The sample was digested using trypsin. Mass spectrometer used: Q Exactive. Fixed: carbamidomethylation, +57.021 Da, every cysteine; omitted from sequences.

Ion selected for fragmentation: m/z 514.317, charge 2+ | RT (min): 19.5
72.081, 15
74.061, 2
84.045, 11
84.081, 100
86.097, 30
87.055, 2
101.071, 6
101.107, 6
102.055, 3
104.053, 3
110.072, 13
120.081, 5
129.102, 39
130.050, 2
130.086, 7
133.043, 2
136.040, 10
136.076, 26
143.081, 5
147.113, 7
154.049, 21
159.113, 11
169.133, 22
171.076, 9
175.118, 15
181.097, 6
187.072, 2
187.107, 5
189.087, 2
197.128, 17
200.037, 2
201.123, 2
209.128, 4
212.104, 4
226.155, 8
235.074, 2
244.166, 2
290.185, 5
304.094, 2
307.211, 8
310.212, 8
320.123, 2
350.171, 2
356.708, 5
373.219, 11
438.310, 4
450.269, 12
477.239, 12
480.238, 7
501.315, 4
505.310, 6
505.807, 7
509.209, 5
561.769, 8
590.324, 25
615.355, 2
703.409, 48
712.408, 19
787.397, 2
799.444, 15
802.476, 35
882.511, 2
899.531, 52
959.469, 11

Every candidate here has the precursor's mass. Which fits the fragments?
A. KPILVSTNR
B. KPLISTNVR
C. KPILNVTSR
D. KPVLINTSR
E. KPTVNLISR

D
Compare the matched b and y ions: 6 for A, 5 for B, 5 for C, 9 for D and 5 for E.

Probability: 99%
Fragment assignments: 175.118 y1, 477.239 y4, 590.324 y5, 703.409 y6, 802.476 y7, 899.531 y8, 450.269 y8^2, 226.155 b2, 438.310 b4, 882.511 y8-17, 209.128 b2-17, 307.211 b3-18, 101.107 a1, 505.310 p-18^2, 505.807 p-17^2, 310.212 internal-PVL, 72.081 Imm-V, 74.061 Imm-T, 84.081 Imm-K-17, 86.097 Imm-L/I, 87.055 Imm-N
Probably mixed in: SM[Oxidation]SVYCSPNKPTR, 3+, precursor 514.91. Ions: 235.074 b2, 373.219 y3, 501.315 y4, 615.355 y5, 712.408 y6, 799.444 y7, 959.469 y8